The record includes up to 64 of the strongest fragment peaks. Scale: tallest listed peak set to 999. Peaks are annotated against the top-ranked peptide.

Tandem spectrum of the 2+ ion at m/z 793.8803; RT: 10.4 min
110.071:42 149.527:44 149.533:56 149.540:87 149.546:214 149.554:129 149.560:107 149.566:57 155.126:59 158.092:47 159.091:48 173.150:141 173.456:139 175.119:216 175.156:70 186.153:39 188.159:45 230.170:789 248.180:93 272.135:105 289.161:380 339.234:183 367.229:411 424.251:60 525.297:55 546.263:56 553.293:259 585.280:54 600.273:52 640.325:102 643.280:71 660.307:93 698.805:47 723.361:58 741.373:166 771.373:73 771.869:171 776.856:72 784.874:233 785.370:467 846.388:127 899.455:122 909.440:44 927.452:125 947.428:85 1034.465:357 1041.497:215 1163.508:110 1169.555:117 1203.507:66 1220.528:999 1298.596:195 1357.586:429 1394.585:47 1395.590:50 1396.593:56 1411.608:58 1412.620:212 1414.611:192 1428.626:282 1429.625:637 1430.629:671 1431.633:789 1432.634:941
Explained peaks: 110.071 [immonium H] | 158.092 [y1-NH3] | 159.091 [immonium W] | 175.119 [y1] | 230.170 [cleaved tag] | 272.135 [y2-NH3] | 289.161 [y2] | 339.234 [a1] | 367.229 [b1] | 424.251 [b2] | 525.297 [a3] | 546.263 [y4] | 553.293 [b3] | 585.280 [b8²⁺] | 640.325 [b4] | 643.280 [y5-NH3] | 660.307 [y5] | 723.361 [b5-H2O] | 741.373 [b5] | 784.874 [prec-H2O²⁺] | 785.370 [prec-NH3²⁺] | 846.388 [y6] | 899.455 [a6] | 909.440 [b6-H2O] | 927.452 [b6] | 947.428 [y7] | 1034.465 [y8] | 1041.497 [b7] | 1163.508 [y9] | 1169.555 [b8] | 1203.507 [y10-NH3] | 1220.528 [y10] | 1298.596 [b9]
Likeliest peptide: (+229.16)-HGESTWNQENR
Match probability: 99%
Not ruled out: n/a
Theoretical neutral mass: 1585.7436 Da
Mass error: +1.5 ppm
Explained intensity: 52%
Cleavages seen: 10 of 10
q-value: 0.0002
Observed mass: 1585.746 Da

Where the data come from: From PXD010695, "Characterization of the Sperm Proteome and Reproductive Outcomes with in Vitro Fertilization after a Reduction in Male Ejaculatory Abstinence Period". The sample was sourced from Homo sapiens. The sample: material: sperm from semen; clinical group: normal. Cleaved with trypsin. How were the spectra acquired? On Orbitrap Fusion, using HCD.